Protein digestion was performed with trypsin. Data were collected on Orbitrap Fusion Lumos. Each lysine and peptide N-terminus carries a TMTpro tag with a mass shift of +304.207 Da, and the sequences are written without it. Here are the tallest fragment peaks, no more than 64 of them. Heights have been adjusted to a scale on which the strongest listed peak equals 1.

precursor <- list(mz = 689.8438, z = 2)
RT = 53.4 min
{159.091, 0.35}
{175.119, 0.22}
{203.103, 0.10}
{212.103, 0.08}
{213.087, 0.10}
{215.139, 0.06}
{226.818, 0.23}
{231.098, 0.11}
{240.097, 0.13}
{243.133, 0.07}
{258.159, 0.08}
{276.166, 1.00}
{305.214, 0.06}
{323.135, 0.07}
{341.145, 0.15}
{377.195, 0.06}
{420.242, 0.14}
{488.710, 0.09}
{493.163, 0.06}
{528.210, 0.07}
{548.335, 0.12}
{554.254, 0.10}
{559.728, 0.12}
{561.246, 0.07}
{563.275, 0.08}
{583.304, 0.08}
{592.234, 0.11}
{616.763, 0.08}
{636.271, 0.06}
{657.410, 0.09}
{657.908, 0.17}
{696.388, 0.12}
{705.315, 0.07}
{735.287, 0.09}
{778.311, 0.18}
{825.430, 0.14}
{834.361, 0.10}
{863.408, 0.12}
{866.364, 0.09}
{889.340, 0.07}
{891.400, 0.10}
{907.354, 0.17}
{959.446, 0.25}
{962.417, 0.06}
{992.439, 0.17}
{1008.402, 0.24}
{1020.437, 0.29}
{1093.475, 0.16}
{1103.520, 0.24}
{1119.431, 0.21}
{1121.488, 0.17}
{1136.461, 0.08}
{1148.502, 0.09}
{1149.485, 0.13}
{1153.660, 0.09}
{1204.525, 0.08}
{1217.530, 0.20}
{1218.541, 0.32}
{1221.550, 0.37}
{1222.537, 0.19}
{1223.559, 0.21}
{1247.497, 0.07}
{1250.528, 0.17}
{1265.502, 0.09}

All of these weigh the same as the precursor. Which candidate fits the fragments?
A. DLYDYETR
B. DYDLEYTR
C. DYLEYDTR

Option C.

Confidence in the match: very high
Assigned peaks: 175.119: y1 | 276.166: y2 | 554.254: y4 | 959.446: y7 | 420.242: b1 | 583.304: b2 | 696.388: b3 | 825.430: b4 | 1103.520: b6 | 258.159: y2-H2O | 305.214: tag ion